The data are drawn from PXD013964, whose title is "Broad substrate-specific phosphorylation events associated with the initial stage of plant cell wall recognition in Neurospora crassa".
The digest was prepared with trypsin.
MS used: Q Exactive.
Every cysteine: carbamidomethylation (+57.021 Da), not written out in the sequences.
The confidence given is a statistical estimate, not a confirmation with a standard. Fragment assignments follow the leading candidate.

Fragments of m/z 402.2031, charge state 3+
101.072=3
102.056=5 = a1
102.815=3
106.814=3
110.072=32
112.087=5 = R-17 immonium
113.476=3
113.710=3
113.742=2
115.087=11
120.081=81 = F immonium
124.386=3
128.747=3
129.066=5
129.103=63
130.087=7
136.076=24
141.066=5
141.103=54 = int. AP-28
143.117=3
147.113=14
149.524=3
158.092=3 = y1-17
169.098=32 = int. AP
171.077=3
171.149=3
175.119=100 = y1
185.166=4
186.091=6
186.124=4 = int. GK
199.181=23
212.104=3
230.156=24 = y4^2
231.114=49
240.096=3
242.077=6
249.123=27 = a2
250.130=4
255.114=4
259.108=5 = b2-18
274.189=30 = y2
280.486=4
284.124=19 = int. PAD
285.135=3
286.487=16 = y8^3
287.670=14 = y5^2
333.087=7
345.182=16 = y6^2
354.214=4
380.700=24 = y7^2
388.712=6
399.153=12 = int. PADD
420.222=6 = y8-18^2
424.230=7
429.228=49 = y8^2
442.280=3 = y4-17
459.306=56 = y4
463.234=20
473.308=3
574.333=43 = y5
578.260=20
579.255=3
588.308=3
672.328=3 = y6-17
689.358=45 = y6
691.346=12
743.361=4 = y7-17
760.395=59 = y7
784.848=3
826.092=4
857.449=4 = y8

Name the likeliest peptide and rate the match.
- EFAPADDGKVR	0.99